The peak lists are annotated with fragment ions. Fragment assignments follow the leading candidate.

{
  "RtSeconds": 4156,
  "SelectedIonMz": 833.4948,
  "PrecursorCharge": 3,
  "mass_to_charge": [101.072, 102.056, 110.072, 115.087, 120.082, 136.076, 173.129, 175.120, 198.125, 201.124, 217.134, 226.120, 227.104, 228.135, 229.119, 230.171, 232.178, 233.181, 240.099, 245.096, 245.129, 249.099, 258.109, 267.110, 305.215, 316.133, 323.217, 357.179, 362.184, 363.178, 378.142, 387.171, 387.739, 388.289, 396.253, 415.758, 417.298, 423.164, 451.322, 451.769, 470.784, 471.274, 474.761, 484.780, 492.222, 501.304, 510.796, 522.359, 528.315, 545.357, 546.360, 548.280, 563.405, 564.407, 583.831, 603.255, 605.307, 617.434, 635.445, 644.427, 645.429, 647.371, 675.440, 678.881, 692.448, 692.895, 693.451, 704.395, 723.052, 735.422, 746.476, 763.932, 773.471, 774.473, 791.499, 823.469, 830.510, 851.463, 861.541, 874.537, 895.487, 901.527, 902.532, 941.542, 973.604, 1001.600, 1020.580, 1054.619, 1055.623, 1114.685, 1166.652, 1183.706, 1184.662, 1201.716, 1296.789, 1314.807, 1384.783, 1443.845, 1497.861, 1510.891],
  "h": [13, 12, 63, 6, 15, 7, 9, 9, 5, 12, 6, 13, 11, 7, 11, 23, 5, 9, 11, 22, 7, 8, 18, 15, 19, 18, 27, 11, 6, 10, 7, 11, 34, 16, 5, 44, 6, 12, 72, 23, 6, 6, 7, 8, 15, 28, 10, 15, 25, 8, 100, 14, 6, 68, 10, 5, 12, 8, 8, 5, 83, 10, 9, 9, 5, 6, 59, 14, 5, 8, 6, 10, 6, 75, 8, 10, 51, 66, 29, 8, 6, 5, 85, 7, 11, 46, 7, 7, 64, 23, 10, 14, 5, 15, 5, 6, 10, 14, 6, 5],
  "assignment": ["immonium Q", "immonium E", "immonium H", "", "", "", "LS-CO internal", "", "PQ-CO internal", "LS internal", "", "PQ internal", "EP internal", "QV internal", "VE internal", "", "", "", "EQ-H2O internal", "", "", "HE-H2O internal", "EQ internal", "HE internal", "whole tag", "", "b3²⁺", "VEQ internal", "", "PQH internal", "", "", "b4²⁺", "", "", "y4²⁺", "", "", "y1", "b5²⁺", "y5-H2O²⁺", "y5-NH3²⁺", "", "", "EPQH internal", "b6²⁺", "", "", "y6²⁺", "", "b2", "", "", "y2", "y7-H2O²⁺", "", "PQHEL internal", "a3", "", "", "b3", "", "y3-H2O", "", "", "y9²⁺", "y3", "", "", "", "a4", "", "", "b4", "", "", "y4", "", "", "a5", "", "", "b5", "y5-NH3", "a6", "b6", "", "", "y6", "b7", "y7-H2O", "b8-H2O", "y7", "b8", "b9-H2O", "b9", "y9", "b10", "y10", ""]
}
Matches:
1. (+42.01)-AK(+304.21)VEQVLSLEPQHELK(+304.21)	0.99
Elemental formula: C100[13C]14H190N24[15N]4O33
Mass error: +9.0 ppm
Share of listed intensity explained: 73%
Protein: Vesicle-associated membrane protein-associated protein B (Vapb, Q9QY76)
Position in protein: 2-17
Measured neutral mass: 2497.463 Da
Residues whose order the peaks leave open: A1-K2, P11-Q12

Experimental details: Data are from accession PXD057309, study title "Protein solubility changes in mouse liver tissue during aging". The sample comes from Mus musculus. Digestion enzyme: trypsin. Spectra were recorded on Orbitrap Exploris 480 using HCD fragmentation.